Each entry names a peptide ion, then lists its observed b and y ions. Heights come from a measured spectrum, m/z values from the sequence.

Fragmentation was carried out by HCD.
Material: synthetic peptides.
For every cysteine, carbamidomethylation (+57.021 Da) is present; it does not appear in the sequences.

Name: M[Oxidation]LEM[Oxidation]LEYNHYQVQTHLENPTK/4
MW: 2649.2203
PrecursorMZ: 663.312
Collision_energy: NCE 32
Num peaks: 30
147.11 91 y(1)
248.16 16 y(2)
261.13 100 b(2)
345.21 78 y(3)
390.17 76 b(3)
419.72 42 y(7)^2
459.26 35 y(4)
470.25 16 y(8)^2
532.27 31 y(13)^3
537.20 11 b(4)
570.28 33 y(14)^3
583.81 15 y(10)^2
588.30 48 y(5)
624.64 32 y(15)^3
650.29 11 b(5)
667.65 26 y(16)^3
701.38 82 y(6)
705.35 54 y(17)^3
729.37 55 y(12)^2
754.36 34 y(18)^3
797.37 21 y(19)^3
797.90 36 y(13)^2
835.38 13 b(20)^3
854.92 26 y(14)^2
936.46 28 y(15)^2
939.49 42 y(8)
1000.98 29 y(16)^2
1057.52 34 y(17)^2
1067.55 28 y(9)
1166.62 11 y(10)

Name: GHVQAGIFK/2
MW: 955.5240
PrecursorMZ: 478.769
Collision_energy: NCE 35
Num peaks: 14
147.11 33 y(1)
195.09 100 b(2)
294.16 16 b(3)
294.18 25 y(2)
407.27 2 y(3)
422.21 6 b(4)
450.26 12 y(8)^2
464.29 7 y(4)
493.25 5 b(5)
535.32 15 y(5)
550.27 20 b(6)
663.38 25 y(6)
762.45 35 y(7)
810.43 3 b(8)

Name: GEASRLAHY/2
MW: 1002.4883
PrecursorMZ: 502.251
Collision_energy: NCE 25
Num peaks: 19
182.08 6 y(1)
187.07 9 b(2)
258.11 2 b(3)
319.14 20 y(2)
343.19 1 b(7)^2
345.14 1 b(4)
373.70 2 y(6)^2
390.18 3 y(3)
409.22 22 y(7)^2
411.71 100 b(8)^2
473.74 3 y(8)^2
501.24 4 b(5)
503.26 3 y(4)
614.33 4 b(6)
659.36 1 y(5)
685.36 34 b(7)
746.39 5 y(6)
817.43 11 y(7)
822.42 9 b(8)

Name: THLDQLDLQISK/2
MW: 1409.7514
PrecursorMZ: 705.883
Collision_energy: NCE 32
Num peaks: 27
147.11 8 y(1)
234.14 31 y(2)
239.11 100 b(2)
347.23 14 y(3)
352.20 32 b(3)
352.20 32 y(6)^2
354.69 1 b(6)^2
412.20 4 b(7)^2
467.22 11 b(4)
468.74 3 b(8)^2
475.29 8 y(4)
532.77 1 b(9)^2
588.37 14 y(5)
595.28 8 b(5)
632.83 1 b(11)^2
655.36 23 y(11)^2
703.40 9 y(6)
708.37 7 b(6)
816.48 7 y(7)
823.39 19 b(7)
936.48 8 b(8)
944.54 7 y(8)
1059.57 24 y(9)
1064.54 14 b(9)
1172.65 36 y(10)
1177.62 4 b(10)
1264.65 1 b(11)

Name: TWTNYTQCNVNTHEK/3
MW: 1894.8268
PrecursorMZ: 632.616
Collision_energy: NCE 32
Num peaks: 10
147.11 54 y(1)
288.13 78 b(2)
615.78 36 y(10)^2
628.30 62 y(5)
727.37 41 y(6)
804.86 50 y(13)^2
841.42 41 y(7)
1001.45 100 y(8)
1129.51 57 y(9)
1230.55 35 y(10)

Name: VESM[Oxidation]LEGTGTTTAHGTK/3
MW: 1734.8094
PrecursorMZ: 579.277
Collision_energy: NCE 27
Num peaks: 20
147.11 6 y(1)
229.12 56 b(2)
305.18 6 y(3)
316.15 5 b(3)
408.71 4 y(8)^2
437.22 6 y(9)^2
442.24 7 y(4)
516.26 14 y(11)^2
576.27 5 b(5)
580.78 10 y(12)^2
614.33 12 y(6)
637.32 23 y(13)^2
710.84 8 y(14)^2
715.37 13 y(7)
754.36 100 y(15)^2
816.42 7 y(8)
818.88 22 y(16)^2
873.44 14 y(9)
1031.51 17 y(11)
1160.55 4 y(12)

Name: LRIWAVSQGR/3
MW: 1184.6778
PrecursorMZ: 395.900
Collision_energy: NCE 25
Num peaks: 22
175.12 3 y(1)
180.60 1 y(3)^2
224.12 6 y(4)^2
232.14 8 y(2)
270.19 3 b(2)
273.65 3 y(5)^2
285.18 3 b(4)^2
309.17 1 y(6)^2
320.70 6 b(5)^2
360.20 14 y(3)
370.23 2 b(6)^2
383.28 2 b(3)
402.21 1 y(7)^2
413.75 1 b(7)^2
447.23 100 y(4)
536.80 1 y(9)^2
546.30 20 y(5)
569.36 10 b(4)
617.34 5 y(6)
640.39 71 b(5)
739.46 9 b(6)
826.49 1 b(7)

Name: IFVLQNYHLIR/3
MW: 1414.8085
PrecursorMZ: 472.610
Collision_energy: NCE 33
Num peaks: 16
175.12 50 y(1)
261.16 38 b(2)
269.68 7 y(4)^2
288.20 19 y(2)
360.23 8 b(3)
401.29 32 y(3)
408.23 9 y(6)^2
472.26 30 y(7)^2
528.80 45 y(8)^2
538.35 46 y(4)
578.34 25 y(9)^2
651.87 8 y(10)^2
701.41 36 y(5)
815.45 100 y(6)
943.51 81 y(7)
1056.59 40 y(8)

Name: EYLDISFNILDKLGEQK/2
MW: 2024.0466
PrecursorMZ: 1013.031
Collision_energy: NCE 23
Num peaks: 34
147.11 14 y(1)
275.17 33 y(2)
293.11 27 b(2)
404.21 6 y(3)
406.20 8 b(3)
461.24 51 y(4)
521.22 62 b(4)
574.32 20 y(5)
634.31 32 b(5)
696.38 19 y(12)^2
702.41 85 y(6)
721.34 7 b(6)
752.92 66 y(13)^2
810.44 48 y(14)^2
811.43 6 b(14)^2
817.44 30 y(7)
866.98 73 y(15)^2
868.41 11 b(7)
930.53 52 y(8)
939.98 11 b(16)^2
948.51 21 y(16)^2
1043.61 20 y(9)
1095.54 35 b(9)
1157.65 41 y(10)
1208.62 11 b(10)
1304.72 39 y(11)
1323.65 36 b(11)
1391.75 100 y(12)
1504.84 18 y(13)
1564.83 17 b(13)
1619.86 18 y(14)
1621.85 8 b(14)
1750.89 25 b(15)
1878.95 5 b(16)

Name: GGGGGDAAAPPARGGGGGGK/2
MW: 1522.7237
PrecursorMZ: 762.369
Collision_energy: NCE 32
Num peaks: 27
147.11 1 y(1)
172.07 1 b(3)
229.09 1 b(4)
286.11 2 b(5)
375.20 1 y(5)
401.14 7 b(6)
455.75 9 y(11)^2
472.18 8 b(7)
489.24 3 y(7)
491.26 4 y(12)^2
526.78 2 y(13)^2
543.22 11 b(8)
562.30 9 y(14)^2
614.25 12 b(9)
619.82 2 y(15)^2
645.34 1 y(8)
648.33 2 y(16)^2
676.84 2 y(17)^2
705.35 2 y(18)^2
813.43 9 y(10)
910.49 100 y(11)
981.52 26 y(12)
1035.50 2 b(13)
1052.56 17 y(13)
1123.60 7 y(14)
1238.62 1 y(15)
1320.60 1 b(18)

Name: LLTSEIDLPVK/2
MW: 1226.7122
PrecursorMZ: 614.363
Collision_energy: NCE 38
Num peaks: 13
147.11 26 y(1)
227.18 39 b(2)
246.18 8 y(2)
328.22 5 b(3)
343.23 100 y(3)
456.32 34 y(4)
571.34 14 y(5)
657.38 2 b(6)
684.43 14 y(6)
813.47 11 y(7)
900.50 19 y(8)
1001.55 33 y(9)
1114.64 3 y(10)

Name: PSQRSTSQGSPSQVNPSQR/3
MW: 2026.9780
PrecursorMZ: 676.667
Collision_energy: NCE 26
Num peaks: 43
175.12 3 y(1)
185.09 4 b(2)
244.13 3 y(4)^2
301.16 2 y(5)^2
303.18 2 y(2)
313.15 6 b(3)
350.69 3 y(6)^2
390.21 2 y(3)
414.72 2 y(7)^2
436.71 9 b(8)^2
465.23 12 b(9)^2
469.25 3 b(4)
487.26 40 y(4)
506.76 100 y(9)^2
508.74 40 b(10)^2
550.28 7 y(10)^2
556.28 1 b(5)
557.27 7 b(11)^2
578.79 2 y(11)^2
600.78 8 b(12)^2
601.31 50 y(5)
642.82 1 y(12)^2
657.33 3 b(6)
664.81 24 b(13)^2
686.33 1 y(13)^2
700.37 35 y(6)
714.35 22 b(14)^2
744.36 3 b(7)
771.37 19 b(15)^2
828.43 12 y(7)
858.42 2 y(16)^2
872.42 9 b(8)
915.46 14 y(8)
922.45 3 y(17)^2
927.44 1 b(18)^2
929.44 7 b(9)
965.97 5 y(18)^2
1012.52 46 y(9)
1016.48 49 b(10)
1099.55 1 y(10)
1156.57 5 y(11)
1200.56 3 b(12)
1328.62 2 b(13)